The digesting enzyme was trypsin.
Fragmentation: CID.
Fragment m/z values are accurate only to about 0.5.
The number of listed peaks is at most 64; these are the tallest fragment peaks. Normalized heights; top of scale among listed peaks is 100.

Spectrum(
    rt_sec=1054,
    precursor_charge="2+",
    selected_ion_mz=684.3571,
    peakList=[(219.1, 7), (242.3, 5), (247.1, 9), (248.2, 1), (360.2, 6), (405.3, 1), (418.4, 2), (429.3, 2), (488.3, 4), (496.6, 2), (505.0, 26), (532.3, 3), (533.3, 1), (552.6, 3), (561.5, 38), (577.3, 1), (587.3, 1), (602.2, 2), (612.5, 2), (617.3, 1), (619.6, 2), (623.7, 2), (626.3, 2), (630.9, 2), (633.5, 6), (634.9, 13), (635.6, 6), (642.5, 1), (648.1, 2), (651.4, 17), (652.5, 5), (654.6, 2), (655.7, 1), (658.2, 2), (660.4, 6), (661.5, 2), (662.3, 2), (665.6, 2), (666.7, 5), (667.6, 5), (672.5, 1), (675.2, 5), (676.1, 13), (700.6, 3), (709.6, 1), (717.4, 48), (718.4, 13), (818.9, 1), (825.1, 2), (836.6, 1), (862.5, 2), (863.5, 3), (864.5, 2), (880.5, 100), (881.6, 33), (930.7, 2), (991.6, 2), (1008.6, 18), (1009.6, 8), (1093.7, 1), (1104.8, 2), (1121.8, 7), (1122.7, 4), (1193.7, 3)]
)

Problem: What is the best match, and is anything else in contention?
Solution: {"VFLKYGQNNER": 0.99}

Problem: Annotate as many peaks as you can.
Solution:
418.4,y3
532.3,y4
660.4,y5
717.4,y6
880.5,y7
1008.6,y8
505.0,y8++
561.5,y9++
634.9,y10++
247.1,b2
360.2,b3
488.3,b4
651.4,b5
836.6,b7
1193.7,b10
863.5,y7-NH3
991.6,y8-NH3
633.5,b5-H2O
219.1,a2
533.3,y4 13C
652.5,b5 13C
661.5,y5 13C
718.4,y6 13C
864.5,y7-NH3 13C
881.6,y7 13C
1009.6,y8 13C

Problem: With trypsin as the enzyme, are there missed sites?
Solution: The number of missed sites is 1: after K4.

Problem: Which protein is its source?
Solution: Small ribosomal subunit protein uS8 (rpsH, P12879), residues 62 to 72.